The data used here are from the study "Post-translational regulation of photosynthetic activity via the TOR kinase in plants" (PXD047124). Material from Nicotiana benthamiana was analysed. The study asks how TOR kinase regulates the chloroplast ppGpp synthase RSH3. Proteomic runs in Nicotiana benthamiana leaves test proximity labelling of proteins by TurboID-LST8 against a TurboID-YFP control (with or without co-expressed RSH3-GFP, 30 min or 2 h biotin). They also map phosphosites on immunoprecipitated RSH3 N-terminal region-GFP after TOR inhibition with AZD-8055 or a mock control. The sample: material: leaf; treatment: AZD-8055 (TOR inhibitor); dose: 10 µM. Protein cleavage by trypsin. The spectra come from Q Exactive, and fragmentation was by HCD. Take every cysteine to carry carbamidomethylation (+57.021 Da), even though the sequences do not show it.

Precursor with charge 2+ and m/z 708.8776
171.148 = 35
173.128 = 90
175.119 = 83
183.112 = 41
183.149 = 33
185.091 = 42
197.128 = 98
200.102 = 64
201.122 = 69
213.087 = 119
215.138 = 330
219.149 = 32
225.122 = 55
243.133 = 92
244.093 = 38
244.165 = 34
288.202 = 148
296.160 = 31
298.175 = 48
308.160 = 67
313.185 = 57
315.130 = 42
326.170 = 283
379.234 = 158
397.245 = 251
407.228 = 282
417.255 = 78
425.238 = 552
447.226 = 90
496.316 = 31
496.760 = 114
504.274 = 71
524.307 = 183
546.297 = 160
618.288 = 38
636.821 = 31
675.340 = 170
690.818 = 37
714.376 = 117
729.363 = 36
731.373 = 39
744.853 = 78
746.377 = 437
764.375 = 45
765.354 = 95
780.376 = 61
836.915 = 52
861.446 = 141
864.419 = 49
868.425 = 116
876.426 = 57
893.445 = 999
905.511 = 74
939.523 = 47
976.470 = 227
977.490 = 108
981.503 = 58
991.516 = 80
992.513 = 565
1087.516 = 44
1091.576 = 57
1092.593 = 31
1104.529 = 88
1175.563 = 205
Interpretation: [Gln->pyro-Glu]-QLTVVFAEENRK
Est. probability: 99%
Chemical formula: C63H101N17O20
Precursor mass error: -0.2 ppm
Bond coverage: 8 of 11
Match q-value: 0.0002
Precursor neutral mass: 1415.741 Da
Residues the ladder does not order: Q1-L2, N10-K12
Fragment annotation:
- TV-28 internal, 173.128
- TV-18 internal, 183.112
- a2, 197.128
- TV internal, 201.122
- LT internal, 215.138
- b2, 225.122
- EN internal, 244.093
- a3, 298.175
- b3-18, 308.160
- b3, 326.170
- a4, 397.245
- b4-18, 407.228
- y3, 417.255
- b4, 425.238
- y7^2+, 447.226
- y8^2+, 496.760
- b5, 524.307
- y4, 546.297
- y5, 675.340
- y6, 746.377
- y7-17, 876.426
- y7, 893.445
- y8, 992.513
- y9, 1091.576